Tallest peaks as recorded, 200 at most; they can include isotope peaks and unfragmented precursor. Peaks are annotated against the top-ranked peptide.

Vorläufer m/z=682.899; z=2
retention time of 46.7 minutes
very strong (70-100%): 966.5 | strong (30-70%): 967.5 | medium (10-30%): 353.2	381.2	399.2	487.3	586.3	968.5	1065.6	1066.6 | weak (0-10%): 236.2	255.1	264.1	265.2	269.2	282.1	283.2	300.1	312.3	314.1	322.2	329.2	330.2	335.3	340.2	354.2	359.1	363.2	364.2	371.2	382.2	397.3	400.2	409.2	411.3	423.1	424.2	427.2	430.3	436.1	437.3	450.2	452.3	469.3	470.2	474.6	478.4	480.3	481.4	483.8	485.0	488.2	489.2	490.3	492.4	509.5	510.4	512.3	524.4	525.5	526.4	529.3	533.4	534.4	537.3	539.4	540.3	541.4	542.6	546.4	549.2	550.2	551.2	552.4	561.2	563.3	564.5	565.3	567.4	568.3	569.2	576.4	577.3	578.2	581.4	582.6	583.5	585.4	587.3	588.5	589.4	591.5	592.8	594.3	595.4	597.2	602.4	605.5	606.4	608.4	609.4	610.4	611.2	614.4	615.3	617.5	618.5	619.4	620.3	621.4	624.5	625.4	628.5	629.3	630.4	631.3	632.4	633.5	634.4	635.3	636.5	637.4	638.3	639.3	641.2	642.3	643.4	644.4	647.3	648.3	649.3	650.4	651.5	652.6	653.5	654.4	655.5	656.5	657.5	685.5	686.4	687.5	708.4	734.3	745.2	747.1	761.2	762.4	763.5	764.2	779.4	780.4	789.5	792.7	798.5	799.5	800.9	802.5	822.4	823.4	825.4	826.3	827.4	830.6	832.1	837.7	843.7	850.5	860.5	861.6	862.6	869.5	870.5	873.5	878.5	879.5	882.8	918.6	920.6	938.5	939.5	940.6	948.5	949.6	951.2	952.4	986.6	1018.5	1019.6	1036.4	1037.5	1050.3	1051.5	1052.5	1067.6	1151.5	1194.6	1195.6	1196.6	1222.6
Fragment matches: 329.2 = y3 +PGR, 430.3 = y4 +T, 487.3 = y5 +G, 586.3 = y6 +V, 685.5 = y7 +V, 798.5 = y8 +I, 869.5 = y9 +A, 966.5 = y10 +P, 483.8 = y10^2+, 1065.6 = y11 +V, 1194.6 = y12 +E, 300.1 = b2 +(ac)-KE, 399.2 = b3 +V, 567.4 = b5 +PA, 779.4 = b7 +IV, 878.5 = b8 +V, 469.3 = y5-H2O, 948.5 = y10-H2O, 282.1 = b2-H2O, 381.2 = b3-H2O, 400.2 = b3 M+1, 470.2 = y5-H2O M+1, 488.2 = y5 M+1, 587.3 = y6 M+1, 686.4 = y7 M+1, 870.5 = y9 M+1, 879.5 = b8 M+1, 967.5 = y10 M+1, 1066.6 = y11 M+1, 1195.6 = y12 M+1
Call: (ac)-KEVPAIVVGTPGR
Match confidence: high, 90%
Also possible: nothing close
PTMs: acetylation on the N-terminus; Molecular formula: C61H105N17O18; Theoretical neutral mass: 1363.7823 Da; Matched intensity: 51%; Precursor neutral mass: 1363.783 Da; Order not shown by the fragments: P11-R13

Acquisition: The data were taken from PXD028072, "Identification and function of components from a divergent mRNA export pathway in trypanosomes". The sample was sourced from Trypanosoma cruzi Dm28c. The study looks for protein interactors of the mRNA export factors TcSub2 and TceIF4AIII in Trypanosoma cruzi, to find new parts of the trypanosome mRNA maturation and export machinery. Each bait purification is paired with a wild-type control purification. The peptides result from digestion with trypsin. These spectra were measured on LTQ Orbitrap XL ETD. Fragment masses are of low resolution, good to about 0.5 m/z.